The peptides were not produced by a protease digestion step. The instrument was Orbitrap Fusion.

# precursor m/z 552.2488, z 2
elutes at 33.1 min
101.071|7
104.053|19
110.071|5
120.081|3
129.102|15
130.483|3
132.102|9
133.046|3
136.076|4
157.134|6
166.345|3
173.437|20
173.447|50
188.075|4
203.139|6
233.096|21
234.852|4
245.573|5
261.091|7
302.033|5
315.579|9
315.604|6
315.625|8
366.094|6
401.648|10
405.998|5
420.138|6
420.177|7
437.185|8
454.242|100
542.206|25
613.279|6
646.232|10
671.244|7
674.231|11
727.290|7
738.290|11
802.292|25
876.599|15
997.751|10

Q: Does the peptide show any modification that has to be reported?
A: Yes, oxidation on M4.

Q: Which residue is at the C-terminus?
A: Leucine or isoleucine [L/I].

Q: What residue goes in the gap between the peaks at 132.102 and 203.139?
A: The separation is 71.037, consistent with alanine (A) at residue mass 71.037.

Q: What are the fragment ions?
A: EM(ox)HQ internal (542.206); b6 (802.292); a2 (233.096); immonium M (104.053); b5 (674.231); b6-64 (738.290); a5 (646.232); b6^2 (401.648); y1 (132.102); b2 (261.091); immonium Q (101.071); y2 (203.139); immonium H (110.071)

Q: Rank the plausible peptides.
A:
#1 MEEM(ox)HQVAI - 95%

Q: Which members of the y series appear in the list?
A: y1 and y2.

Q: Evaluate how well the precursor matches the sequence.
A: Theoretical m/z 552.2466; mass error +3.9 ppm.

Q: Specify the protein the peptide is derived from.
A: Nuclear pore complex protein Nup85 (NUP85, Q9BW27), residues 113 to 121.